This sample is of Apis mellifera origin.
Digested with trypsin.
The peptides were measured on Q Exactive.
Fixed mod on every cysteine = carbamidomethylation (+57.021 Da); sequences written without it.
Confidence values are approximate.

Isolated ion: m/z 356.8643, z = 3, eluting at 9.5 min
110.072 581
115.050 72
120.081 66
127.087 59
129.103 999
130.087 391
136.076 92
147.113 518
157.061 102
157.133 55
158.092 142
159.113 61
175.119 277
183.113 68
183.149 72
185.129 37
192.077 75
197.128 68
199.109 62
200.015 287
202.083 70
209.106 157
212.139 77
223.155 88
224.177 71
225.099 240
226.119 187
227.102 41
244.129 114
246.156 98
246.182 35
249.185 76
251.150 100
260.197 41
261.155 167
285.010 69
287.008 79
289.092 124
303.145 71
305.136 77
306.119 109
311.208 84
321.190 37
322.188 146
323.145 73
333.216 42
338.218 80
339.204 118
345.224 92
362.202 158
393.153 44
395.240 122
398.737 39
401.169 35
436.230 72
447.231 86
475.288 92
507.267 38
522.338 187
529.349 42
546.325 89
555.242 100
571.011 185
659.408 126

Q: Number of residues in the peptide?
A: Residues: 10.

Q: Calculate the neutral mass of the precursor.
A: Taking the proton mass 1.00728 off the m/z and then multiplying by 3 gives 1067.571 Da.

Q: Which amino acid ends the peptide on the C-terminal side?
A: K, that is, lysine.

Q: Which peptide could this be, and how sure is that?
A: SNAHIALTNK (99%)

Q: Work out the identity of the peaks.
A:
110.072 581 imm. H
115.050 72 ?
120.081 66 ?
127.087 59 ?
129.103 999 y1-H2O
130.087 391 y1-NH3
136.076 92 ?
147.113 518 y1
157.061 102 ?
157.133 55 ?
158.092 142 ?
159.113 61 ?
175.119 277 ?
183.113 68 ?
183.149 72 ?
185.129 37 ?
192.077 75 ?
197.128 68 ?
199.109 62 ?
200.015 287 ?
202.083 70 b2
209.106 157 ?
212.139 77 ?
223.155 88 ?
224.177 71 ?
225.099 240 ?
226.119 187 ?
227.102 41 ?
244.129 114 y2-NH3
246.156 98 ?
246.182 35 ?
249.185 76 ?
251.150 100 ?
260.197 41 ?
261.155 167 y2
285.010 69 ?
287.008 79 ?
289.092 124 ?
303.145 71 ?
305.136 77 ?
306.119 109 ?
311.208 84 ?
321.190 37 ?
322.188 146 int. AHI
323.145 73 int. NAH
333.216 42 ?
338.218 80 ?
339.204 118 ?
345.224 92 ?
362.202 158 y3
393.153 44 b4-NH3
395.240 122 ?
398.737 39 y7++
401.169 35 ?
436.230 72 int. NAHI
447.231 86 ?
475.288 92 y4
507.267 38 ?
522.338 187 ?
529.349 42 ?
546.325 89 y5
555.242 100 ?
571.011 185 ?
659.408 126 y6

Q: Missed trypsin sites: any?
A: Zero.